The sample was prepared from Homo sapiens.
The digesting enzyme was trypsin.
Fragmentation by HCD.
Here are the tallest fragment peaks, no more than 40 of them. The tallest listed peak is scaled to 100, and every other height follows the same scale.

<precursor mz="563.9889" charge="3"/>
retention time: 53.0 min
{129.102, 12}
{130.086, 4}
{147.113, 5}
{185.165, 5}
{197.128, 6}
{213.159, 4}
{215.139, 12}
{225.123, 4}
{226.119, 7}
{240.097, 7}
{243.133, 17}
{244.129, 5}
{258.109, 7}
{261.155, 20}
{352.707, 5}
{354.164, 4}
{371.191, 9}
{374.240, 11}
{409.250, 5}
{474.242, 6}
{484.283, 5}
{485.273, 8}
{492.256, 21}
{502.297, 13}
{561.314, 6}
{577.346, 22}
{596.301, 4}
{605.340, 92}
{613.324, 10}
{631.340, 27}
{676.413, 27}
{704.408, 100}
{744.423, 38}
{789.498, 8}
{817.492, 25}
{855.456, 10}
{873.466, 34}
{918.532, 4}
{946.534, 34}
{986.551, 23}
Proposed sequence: RYATIVLELEQLNK - 99%
Modified residues: none
Precursor error: -0.7 ppm
Backbone bonds with an ion: 10 of 13
Taxon: Homo sapiens
Residues the ladder does not order: R1-T4
Ion assignments:
{129.102, 12} <y1-H2O>
{130.086, 4} <y1-NH3>
{147.113, 5} <y1>
{185.165, 5} <internal-IV-CO>
{197.128, 6} <internal-TI-H2O>
{213.159, 4} <internal-IV>
{215.139, 12} <internal-TI>
{225.123, 4} <internal-LE-H2O>
{226.119, 7} <unassigned>
{240.097, 7} <internal-EQ-H2O>
{243.133, 17} <internal-LE>
{244.129, 5} <y2-NH3>
{258.109, 7} <internal-EQ>
{261.155, 20} <y2>
{352.707, 5} <b6++>
{354.164, 4} <unassigned>
{371.191, 9} <internal-LEQ>
{374.240, 11} <y3>
{409.250, 5} <b7++>
{474.242, 6} <b4-H2O>
{484.283, 5} <unassigned>
{485.273, 8} <y4-NH3>
{492.256, 21} <b4>
{502.297, 13} <y4>
{561.314, 6} <unassigned>
{577.346, 22} <a5>
{596.301, 4} <unassigned>
{605.340, 92} <b5>
{613.324, 10} <y5-H2O>
{631.340, 27} <y5>
{676.413, 27} <a6>
{704.408, 100} <b6>
{744.423, 38} <y6>
{789.498, 8} <a7>
{817.492, 25} <b7>
{855.456, 10} <y7-H2O>
{873.466, 34} <y7>
{918.532, 4} <unassigned>
{946.534, 34} <b8>
{986.551, 23} <y8>